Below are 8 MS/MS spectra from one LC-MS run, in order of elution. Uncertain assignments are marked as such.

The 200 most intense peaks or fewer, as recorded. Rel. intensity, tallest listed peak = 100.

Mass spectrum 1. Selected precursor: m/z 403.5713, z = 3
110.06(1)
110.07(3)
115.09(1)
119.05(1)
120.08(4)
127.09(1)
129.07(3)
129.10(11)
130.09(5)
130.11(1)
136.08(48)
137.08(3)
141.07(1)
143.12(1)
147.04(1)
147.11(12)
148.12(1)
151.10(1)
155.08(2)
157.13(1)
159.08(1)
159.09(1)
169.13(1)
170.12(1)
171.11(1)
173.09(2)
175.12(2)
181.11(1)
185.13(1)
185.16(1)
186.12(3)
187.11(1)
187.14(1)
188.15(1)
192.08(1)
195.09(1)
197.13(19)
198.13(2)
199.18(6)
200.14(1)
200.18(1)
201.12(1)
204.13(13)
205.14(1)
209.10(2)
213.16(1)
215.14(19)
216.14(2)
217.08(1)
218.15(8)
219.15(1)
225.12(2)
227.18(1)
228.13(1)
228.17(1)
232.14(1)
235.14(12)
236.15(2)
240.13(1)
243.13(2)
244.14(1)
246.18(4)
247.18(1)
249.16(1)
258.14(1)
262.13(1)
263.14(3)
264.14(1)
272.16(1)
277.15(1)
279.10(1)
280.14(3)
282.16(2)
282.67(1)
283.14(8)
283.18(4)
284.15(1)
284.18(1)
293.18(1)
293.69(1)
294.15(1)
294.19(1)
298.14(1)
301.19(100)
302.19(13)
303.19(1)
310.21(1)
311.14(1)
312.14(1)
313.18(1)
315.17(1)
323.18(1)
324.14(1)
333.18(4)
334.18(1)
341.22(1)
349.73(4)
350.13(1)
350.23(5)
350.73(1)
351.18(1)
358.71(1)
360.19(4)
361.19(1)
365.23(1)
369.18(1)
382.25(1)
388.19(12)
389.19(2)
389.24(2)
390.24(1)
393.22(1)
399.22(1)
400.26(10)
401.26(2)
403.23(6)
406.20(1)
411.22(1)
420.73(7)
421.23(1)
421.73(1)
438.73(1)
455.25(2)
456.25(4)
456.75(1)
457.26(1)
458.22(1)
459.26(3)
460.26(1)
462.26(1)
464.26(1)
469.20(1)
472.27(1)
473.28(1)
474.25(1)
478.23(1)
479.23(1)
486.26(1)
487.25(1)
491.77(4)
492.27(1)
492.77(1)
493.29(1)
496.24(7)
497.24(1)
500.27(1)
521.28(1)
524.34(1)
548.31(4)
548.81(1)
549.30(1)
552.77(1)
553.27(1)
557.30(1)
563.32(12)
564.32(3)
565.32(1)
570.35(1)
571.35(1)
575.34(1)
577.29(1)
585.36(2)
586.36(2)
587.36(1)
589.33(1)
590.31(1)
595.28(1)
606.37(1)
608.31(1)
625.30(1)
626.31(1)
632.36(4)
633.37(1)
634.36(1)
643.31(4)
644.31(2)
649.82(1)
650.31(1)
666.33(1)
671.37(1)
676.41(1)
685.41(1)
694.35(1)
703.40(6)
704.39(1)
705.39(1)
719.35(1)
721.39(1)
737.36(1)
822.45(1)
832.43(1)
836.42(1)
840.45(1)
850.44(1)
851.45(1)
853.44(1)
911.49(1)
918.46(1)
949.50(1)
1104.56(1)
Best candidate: ILAAHAGLSEVK, probability 0.90
Calculated mass: 1207.6925 Da
Matched peaks:
110.07 H immonium
129.10 y(1)-H2O
130.09 y(1)-NH3
130.11 y(1)-H2O iso1
147.11 y(1)
148.12 y(1) iso1
199.18 a(2)
200.18 a(2) iso1
227.18 b(2)
228.17 y(2)-H2O
246.18 y(2)
247.18 y(2) iso1
365.23 b(8)-H2O^2+
420.73 y(8)^2+
421.23 y(8)^2+ iso1
421.73 y(8)^2+ iso2
456.25 y(9)^2+
456.75 y(9)^2+ iso1
462.26 y(4)
491.77 y(10)^2+
492.27 y(10)^2+ iso1
492.77 y(10)^2+ iso2
548.31 y(11)^2+
548.81 y(11)^2+ iso1
575.34 y(5)
606.37 a(7)
632.36 y(6)
633.37 y(6) iso1
634.36 b(7)
703.40 y(7)
822.45 y(8)-H2O
840.45 y(8)
911.49 y(9)
Probably co-isolated: EIYVPGK, charge 2, m/z 403.23; its peaks: y(2) 204.13, b(2) 243.13, y(3) 301.19, y(4) 400.26, b(3) 406.20, y(5) 563.32

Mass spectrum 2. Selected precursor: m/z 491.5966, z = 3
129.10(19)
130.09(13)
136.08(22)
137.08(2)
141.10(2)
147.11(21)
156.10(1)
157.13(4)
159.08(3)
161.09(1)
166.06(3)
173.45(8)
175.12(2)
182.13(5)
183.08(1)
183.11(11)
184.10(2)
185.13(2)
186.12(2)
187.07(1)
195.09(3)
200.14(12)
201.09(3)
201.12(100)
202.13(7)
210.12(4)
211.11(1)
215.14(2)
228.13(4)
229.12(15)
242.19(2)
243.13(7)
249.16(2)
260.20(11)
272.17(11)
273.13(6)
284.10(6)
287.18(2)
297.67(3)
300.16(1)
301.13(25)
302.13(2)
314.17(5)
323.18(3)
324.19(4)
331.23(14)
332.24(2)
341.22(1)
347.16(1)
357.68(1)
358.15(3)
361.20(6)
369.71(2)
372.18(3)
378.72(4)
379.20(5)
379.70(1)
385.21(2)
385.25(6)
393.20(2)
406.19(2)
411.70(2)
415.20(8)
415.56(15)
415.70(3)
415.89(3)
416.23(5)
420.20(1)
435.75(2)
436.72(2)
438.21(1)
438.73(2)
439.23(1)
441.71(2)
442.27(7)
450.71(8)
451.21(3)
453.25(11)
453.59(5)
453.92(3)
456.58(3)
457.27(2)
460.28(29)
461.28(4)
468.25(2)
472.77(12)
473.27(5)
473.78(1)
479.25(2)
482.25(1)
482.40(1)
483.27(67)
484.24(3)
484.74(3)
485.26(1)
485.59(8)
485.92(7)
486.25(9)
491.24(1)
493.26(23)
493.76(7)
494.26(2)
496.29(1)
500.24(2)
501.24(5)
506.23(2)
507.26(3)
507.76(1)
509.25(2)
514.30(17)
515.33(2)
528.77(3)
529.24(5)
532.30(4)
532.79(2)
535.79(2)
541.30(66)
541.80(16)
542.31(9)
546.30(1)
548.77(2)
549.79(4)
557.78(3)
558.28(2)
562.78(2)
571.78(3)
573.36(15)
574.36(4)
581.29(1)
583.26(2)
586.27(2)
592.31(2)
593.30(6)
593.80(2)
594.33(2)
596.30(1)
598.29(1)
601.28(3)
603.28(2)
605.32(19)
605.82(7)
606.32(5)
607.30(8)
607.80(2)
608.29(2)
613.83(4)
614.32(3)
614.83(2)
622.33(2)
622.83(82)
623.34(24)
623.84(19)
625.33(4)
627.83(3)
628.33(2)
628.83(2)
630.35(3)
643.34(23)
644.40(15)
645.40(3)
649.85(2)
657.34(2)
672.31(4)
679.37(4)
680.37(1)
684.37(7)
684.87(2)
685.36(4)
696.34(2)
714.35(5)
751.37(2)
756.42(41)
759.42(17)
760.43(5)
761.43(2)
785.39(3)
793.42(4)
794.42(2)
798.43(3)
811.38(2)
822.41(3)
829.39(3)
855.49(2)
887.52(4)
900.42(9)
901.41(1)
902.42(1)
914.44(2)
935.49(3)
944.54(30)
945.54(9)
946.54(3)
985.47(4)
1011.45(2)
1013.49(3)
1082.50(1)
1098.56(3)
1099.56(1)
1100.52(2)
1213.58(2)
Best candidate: DLYHGKDALEALK, probability 0.50; alternatively DLYHGKDAIEALK, probability 0.50
Matched peaks under the best match:
129.10 y(1)-H2O
130.09 y(1)-NH3
136.08 Y immonium
137.08 Y immonium iso1
147.11 y(1)
157.13 internal-AL-CO
159.08 internal-DA-CO
183.08 internal-EA-H2O
185.13 internal-AL
186.12 internal-GK
187.07 internal-DA
195.09 internal-HG
201.09 internal-EA
201.12 a(2)
202.13 a(2) iso1
211.11 b(2)-H2O
215.14 internal-LE-CO
229.12 b(2)
242.19 y(2)-H2O
243.13 internal-LE
260.20 y(2)
273.13 internal-YH-CO
287.18 y(5)^2+
300.16 internal-DAL
301.13 internal-YH
302.13 internal-YH iso1
314.17 internal-ALE
323.18 internal-HGK
331.23 y(3)
332.24 y(3) iso1
357.68 b(6)^2+
358.15 internal-YHG
361.20 y(10)^3+
385.21 internal-ALEA
406.19 b(7)-H2O^2+
415.20 b(7)^2+
415.56 y(11)^3+
415.70 b(7)^2+ iso1
415.89 y(11)^3+ iso1
416.23 y(11)^3+ iso2
435.75 y(8)-NH3^2+
438.21 internal-HGKD
441.71 b(8)-H2O^2+
442.27 y(4)-H2O
450.71 b(8)^2+
451.21 b(8)^2+ iso1
453.25 y(12)^3+
453.59 y(12)^3+ iso1
453.92 y(12)^3+ iso2
460.28 y(4)
461.28 y(4) iso1
472.77 y(9)^2+
473.27 y(9)^2+ iso1
473.78 y(9)^2+ iso2
485.59 p-H2O^3+
485.92 p-H2O^3+ iso1
501.24 a(4)
507.26 b(9)^2+
507.76 b(9)^2+ iso1
529.24 b(4)
532.30 y(10)-H2O^2+
532.79 y(10)-H2O^2+ iso1
541.30 y(10)^2+
541.80 y(10)^2+ iso1
542.31 y(10)^2+ iso2
571.78 b(10)^2+
573.36 y(5)
574.36 y(5) iso1
586.27 b(5)
598.29 b(11)-H2O^2+
607.30 b(11)^2+
607.80 b(11)^2+ iso1
613.83 y(11)-H2O^2+
614.32 y(11)-NH3^2+
622.83 y(11)^2+
623.34 y(11)^2+ iso1
623.84 y(11)^2+ iso2
644.40 y(6)
645.40 y(6) iso1
679.37 y(12)^2+
696.34 b(6)-H2O
714.35 b(6)
759.42 y(7)
760.43 y(7) iso1
761.43 y(7) iso2
811.38 b(7)-H2O
829.39 b(7)
887.52 y(8)
900.42 b(8)
901.41 b(8) iso1
902.42 b(8) iso2
944.54 y(9)
945.54 y(9) iso1
946.54 y(9) iso2
1213.58 b(11)
Probably co-isolated: QVLEEIPR, charge 2, m/z 492.28; its peaks: y(1) 175.12, b(2) 228.13, y(2) 272.17, b(3) 341.22, y(3) 385.25, y(4) 514.30, y(5) 643.34, y(6) 756.42, y(7) 855.49

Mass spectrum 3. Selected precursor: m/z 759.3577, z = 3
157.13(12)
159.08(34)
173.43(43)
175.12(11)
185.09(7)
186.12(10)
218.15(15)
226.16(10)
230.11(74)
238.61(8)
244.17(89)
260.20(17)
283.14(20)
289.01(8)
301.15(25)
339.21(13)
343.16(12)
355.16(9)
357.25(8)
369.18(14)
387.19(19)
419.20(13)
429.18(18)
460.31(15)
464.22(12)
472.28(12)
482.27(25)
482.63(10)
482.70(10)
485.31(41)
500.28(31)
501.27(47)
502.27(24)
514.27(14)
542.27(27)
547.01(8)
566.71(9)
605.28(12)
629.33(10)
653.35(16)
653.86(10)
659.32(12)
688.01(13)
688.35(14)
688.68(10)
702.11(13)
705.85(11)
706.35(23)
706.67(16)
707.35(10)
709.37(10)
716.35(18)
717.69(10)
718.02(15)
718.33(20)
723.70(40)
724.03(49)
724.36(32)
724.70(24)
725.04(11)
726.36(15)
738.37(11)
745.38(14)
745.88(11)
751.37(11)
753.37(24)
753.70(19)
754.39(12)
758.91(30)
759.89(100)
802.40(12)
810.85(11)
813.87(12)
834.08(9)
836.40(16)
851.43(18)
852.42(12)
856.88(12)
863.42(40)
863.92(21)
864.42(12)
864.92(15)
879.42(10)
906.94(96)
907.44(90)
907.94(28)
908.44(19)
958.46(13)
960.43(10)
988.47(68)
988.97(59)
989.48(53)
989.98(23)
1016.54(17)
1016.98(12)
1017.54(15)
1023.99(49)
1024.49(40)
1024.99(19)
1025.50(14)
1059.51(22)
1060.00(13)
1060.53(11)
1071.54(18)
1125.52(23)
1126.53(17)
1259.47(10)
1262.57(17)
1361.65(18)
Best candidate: TGAAYSGGHIVHGC[+58.0055]ANAMYLPK, probability 0.90
Matched peaks:
159.08 b(2)
226.16 y(2)-H2O
230.11 b(3)
244.17 y(2)
283.14 b(4)-H2O
301.15 b(4)
357.25 y(3)
464.22 b(5)
706.67 y(20)^3+
753.37 p-H2O^3+
863.42 y(16)^2+
863.92 y(16)^2+ iso1
864.42 y(16)^2+ iso2
864.92 y(16)^2+ iso3
906.94 y(17)^2+
907.44 y(17)^2+ iso1
907.94 y(17)^2+ iso2
908.44 y(17)^2+ iso3
960.43 b(19)^2+
988.47 y(18)^2+
988.97 y(18)^2+ iso1
989.48 y(18)^2+ iso2
989.98 y(18)^2+ iso3
1016.98 b(20)^2+
1023.99 y(19)^2+
1024.49 y(19)^2+ iso1
1024.99 y(19)^2+ iso2
1025.50 y(19)^2+ iso3
1059.51 y(20)^2+
1125.52 y(10)
1126.53 y(10) iso1
1262.57 y(11)
1361.65 y(12)

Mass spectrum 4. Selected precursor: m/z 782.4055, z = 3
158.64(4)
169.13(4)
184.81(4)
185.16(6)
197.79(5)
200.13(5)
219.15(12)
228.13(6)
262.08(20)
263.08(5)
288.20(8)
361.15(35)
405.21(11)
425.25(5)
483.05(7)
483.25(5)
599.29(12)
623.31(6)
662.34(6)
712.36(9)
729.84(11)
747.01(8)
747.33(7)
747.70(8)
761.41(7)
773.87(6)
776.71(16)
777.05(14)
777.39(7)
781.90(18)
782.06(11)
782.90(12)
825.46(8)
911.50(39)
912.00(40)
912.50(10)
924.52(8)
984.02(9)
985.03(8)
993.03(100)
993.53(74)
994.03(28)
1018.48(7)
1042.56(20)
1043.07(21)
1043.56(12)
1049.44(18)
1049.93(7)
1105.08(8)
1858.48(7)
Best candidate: M(+15.99)NVYGTEQIRNVVLLGHGGSGK, probability 0.90
Calculated mass: 2344.1958 Da
Matched peaks:
262.08 b(2)
361.15 b(3)
405.21 y(5)
599.29 y(7)
712.36 y(8)
747.33 b(7)-CH4SO
825.46 y(9)
911.50 y(18)^2+
912.00 y(18)^2+ iso1
912.50 y(18)^2+ iso2
924.52 y(10)
984.02 y(19)-H2O^2+
993.03 y(19)^2+
993.53 y(19)^2+ iso1
994.03 y(19)^2+ iso2
1042.56 y(20)^2+
1043.07 y(20)^2+ iso1

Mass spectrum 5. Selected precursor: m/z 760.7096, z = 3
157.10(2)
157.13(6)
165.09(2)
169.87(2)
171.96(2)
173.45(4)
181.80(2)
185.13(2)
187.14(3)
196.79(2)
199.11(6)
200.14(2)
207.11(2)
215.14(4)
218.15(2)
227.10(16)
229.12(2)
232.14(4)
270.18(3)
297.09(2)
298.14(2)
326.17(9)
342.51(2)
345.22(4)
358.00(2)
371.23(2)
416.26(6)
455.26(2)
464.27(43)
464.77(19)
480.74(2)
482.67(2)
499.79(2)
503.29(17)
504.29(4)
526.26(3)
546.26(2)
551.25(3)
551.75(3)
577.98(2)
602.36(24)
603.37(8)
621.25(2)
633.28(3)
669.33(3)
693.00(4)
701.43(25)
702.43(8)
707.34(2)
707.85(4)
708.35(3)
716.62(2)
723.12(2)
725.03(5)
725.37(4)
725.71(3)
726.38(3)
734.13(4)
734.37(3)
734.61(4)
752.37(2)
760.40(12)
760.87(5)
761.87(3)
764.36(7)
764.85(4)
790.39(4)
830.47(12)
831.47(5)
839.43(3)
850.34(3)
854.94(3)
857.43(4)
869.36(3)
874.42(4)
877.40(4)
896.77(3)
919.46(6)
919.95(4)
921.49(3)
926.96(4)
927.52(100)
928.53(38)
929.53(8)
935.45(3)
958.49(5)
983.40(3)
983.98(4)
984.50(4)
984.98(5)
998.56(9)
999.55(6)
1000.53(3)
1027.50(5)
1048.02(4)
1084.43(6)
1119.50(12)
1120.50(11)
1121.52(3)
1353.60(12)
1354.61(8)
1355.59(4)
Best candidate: GVITDKNETC[+58.0055]YAPEVVSAIGR, probability 0.90
Matched peaks:
157.10 b(2)
157.13 internal-AI-CO
185.13 internal-AI
187.14 internal-IT-CO
199.11 internal-PE-CO
215.14 internal-IT
227.10 internal-PE
229.12 internal-EV
232.14 y(2)
270.18 b(3)
298.14 internal-APE
326.17 internal-PEV
345.22 y(3)
371.23 b(4)
416.26 y(4)
455.26 y(9)-H2O^2+
464.27 y(9)^2+
464.77 y(9)^2+ iso1
499.79 y(10)^2+
503.29 y(5)
504.29 y(5) iso1
551.25 b(10)-H2O^2+
551.75 b(10)-H2O^2+ iso1
602.36 y(6)
603.37 y(6) iso1
701.43 y(7)
702.43 y(7) iso1
830.47 y(8)
831.47 y(8) iso1
839.43 b(8)-H2O
857.43 b(8)
927.52 y(9)
928.53 y(9) iso1
929.53 y(9) iso2
958.49 b(9)
998.56 y(10)
999.55 y(10) iso1
1119.50 b(10)
1120.50 b(10) iso1
1353.60 b(12)

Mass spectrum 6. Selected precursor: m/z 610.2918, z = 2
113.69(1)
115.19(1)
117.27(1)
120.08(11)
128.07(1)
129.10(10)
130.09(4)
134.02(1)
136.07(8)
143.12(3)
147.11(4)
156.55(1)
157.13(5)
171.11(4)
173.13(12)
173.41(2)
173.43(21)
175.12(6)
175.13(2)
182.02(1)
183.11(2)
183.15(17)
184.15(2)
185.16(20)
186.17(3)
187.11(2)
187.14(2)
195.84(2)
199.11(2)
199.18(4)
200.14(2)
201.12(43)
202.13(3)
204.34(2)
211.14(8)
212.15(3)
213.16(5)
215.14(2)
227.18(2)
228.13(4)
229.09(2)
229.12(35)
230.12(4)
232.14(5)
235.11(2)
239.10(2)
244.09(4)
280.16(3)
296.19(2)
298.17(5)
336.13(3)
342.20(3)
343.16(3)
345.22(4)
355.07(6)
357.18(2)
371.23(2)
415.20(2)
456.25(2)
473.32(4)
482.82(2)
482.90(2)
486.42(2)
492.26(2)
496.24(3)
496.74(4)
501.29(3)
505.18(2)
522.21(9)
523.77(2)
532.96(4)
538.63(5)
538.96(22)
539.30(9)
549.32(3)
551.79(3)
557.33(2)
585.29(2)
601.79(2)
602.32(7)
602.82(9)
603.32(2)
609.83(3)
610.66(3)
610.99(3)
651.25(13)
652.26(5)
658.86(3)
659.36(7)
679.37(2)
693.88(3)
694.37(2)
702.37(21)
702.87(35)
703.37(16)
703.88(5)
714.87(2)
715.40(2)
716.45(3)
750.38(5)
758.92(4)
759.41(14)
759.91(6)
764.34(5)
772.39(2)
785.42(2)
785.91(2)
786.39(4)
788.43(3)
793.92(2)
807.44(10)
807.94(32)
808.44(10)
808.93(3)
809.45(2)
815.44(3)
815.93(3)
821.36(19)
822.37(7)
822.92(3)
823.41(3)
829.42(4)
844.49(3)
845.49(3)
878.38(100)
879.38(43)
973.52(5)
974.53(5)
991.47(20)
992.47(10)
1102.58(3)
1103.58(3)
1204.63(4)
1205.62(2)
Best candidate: DLIGGIEWC[+58.0055]R, probability 0.90
Matched peaks:
175.12 y(1)
201.12 a(2)
202.13 a(2) iso1
228.13 internal-IGG
229.12 b(2)
230.12 b(2) iso1
336.13 y(2)
342.20 b(3)
357.18 internal-GGIE
456.25 b(5)
496.24 y(8)^2+
496.74 y(8)^2+ iso1
505.18 y(3)-NH3
522.21 y(3)
651.25 y(4)
652.26 y(4) iso1
764.34 y(5)
821.36 y(6)
822.37 y(6) iso1
878.38 y(7)
879.38 y(7) iso1
991.47 y(8)
992.47 y(8) iso1
Probably co-isolated: VLPLSLTEEELEKLGR, charge 3, m/z 609.35; its peaks: b(2) 213.16, y(2) 232.14, y(3) 345.22, y(4) 473.32, y(7) 844.49, y(9) 1102.58

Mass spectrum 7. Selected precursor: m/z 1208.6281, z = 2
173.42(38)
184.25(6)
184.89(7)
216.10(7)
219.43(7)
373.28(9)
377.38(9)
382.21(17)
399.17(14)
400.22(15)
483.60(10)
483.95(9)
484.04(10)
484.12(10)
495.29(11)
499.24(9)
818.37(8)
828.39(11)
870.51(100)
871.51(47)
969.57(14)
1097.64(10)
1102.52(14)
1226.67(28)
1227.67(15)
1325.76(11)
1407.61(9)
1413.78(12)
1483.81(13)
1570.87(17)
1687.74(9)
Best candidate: AINTIDAM(+15.99)SASVEQVPWDVLLK, probability 0.90
Calculated mass: 2415.2356 Da
Matched peaks:
373.28 y(3)
382.21 b(4)-H2O
399.17 internal-PWD
400.22 b(4)
495.29 b(5)-H2O
828.39 b(8)-H2O
870.51 y(7)
871.51 y(7) iso1
969.57 y(8)
1097.64 y(9)
1226.67 y(10)
1227.67 y(10) iso1
1325.76 y(11)
1483.81 y(13)
1570.87 y(14)

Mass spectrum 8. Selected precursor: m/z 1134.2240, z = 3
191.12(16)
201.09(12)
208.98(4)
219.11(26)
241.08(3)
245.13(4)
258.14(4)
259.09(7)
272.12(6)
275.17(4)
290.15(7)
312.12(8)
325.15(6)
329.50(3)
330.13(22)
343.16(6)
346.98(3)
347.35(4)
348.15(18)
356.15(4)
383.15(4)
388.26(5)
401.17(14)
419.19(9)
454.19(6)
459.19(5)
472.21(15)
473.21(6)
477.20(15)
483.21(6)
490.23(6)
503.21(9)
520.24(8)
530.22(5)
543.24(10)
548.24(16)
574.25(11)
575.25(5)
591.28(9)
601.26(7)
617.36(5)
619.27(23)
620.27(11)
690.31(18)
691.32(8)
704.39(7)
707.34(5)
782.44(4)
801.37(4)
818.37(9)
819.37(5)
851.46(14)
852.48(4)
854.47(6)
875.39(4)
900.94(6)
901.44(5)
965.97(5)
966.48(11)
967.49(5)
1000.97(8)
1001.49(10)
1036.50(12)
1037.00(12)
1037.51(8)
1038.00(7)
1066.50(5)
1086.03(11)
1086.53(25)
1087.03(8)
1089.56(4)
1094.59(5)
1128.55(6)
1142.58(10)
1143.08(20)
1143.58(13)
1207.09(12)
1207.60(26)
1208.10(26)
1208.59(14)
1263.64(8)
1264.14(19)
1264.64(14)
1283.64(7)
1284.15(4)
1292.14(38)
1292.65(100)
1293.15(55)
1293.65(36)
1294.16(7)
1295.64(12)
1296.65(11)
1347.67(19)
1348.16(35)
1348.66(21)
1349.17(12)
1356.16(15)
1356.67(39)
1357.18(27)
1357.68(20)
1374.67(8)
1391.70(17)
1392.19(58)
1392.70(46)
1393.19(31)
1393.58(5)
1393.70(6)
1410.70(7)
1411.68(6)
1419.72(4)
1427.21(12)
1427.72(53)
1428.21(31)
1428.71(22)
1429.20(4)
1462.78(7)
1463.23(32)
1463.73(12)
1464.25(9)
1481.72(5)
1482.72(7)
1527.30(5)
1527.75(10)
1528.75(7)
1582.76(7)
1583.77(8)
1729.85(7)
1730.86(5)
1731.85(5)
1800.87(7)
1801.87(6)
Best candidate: FAEEAAAQGLEIVAAEAFTADSNKDFSTQLQK, probability 0.99
Calculated mass: 3399.6470 Da
Matched peaks:
191.12 a(2)
219.11 b(2)
258.14 y(2)-NH3
272.12 internal-EAA
275.17 y(2)
312.12 internal-AEE-H2O
330.13 internal-AEE
343.16 internal-EAAA
348.15 b(3)
388.26 y(3)
419.19 internal-AEAF
459.19 b(4)-H2O
477.20 b(4)
520.24 a(5)
530.22 b(5)-H2O
548.24 b(5)
591.28 a(6)
601.26 b(6)-H2O
617.36 y(5)
619.27 b(6)
620.27 b(6) iso1
690.31 b(7)
691.32 b(7) iso1
704.39 y(6)
818.37 b(8)
819.37 b(8) iso1
851.46 y(7)
875.39 b(9)
900.94 y(16)^2+
901.44 y(16)^2+ iso1
966.48 y(8)
967.49 y(8) iso1
1000.97 y(18)^2+
1036.50 y(19)^2+
1037.00 y(19)^2+ iso1
1037.51 y(19)^2+ iso2
1038.00 y(19)^2+ iso3
1086.03 y(20)^2+
1086.53 y(20)^2+ iso1
1087.03 y(20)^2+ iso2
1094.59 y(9)
1128.55 p-NH3^3+
1142.58 y(21)^2+
1143.08 y(21)^2+ iso1
1143.58 y(21)^2+ iso2
1207.09 y(22)^2+
1207.60 y(22)^2+ iso1
1208.10 y(22)^2+ iso2
1208.59 y(22)^2+ iso3
1263.64 y(23)^2+
1264.14 y(23)^2+ iso1
1264.64 y(23)^2+ iso2
1283.64 y(24)-NH3^2+
1284.15 y(24)-NH3^2+ iso1
1292.14 y(24)^2+
1292.65 y(24)^2+ iso1
1293.15 y(24)^2+ iso2
1293.65 y(24)^2+ iso3
1295.64 y(11)
1296.65 y(11) iso1
1347.67 y(25)-NH3^2+
1348.16 y(25)-NH3^2+ iso1
1348.66 y(25)-NH3^2+ iso2
1349.17 y(25)-NH3^2+ iso3
1356.16 y(25)^2+
1356.67 y(25)^2+ iso1
1357.18 y(25)^2+ iso2
1357.68 y(25)^2+ iso3
1391.70 y(26)^2+
1410.70 y(12)
1427.21 y(27)^2+
1481.72 y(13)
1482.72 y(13) iso1
1582.76 y(14)
1583.77 b(16)-NH3
1729.85 y(15)
1730.86 y(15) iso1
1800.87 y(16)
1801.87 y(16) iso1

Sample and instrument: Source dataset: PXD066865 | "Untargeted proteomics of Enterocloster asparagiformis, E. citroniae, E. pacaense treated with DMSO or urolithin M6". Conditions of this sample: material: cell lysate; treatment: vehicle (DMSO); time: 4 h. Peptides were generated by digestion with trypsin. The peptides were measured on Orbitrap Fusion.